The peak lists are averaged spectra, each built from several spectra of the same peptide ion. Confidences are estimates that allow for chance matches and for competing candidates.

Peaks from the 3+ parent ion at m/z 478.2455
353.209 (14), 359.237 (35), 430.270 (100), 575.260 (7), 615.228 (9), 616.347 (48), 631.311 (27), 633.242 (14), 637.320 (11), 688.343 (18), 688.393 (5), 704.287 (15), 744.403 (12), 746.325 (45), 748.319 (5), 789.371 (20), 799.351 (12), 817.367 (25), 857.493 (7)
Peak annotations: y3 359.237 | y4 430.270 | y5 616.347 | b4 353.209 | b6 631.311 | b7 746.325 | b8 817.367 | b8-H2O 799.351 | a8 789.371 | PAAYDD internal 633.242
Suggested sequence: LPAAYDDAWAALR - very strong, 99%
Mods: none; Formula: C66H97N17O19; Intensity explained: 79%; Bonds covered: 6 of 12

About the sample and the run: Biological source: Zea mays. Method used for fragmentation: CID.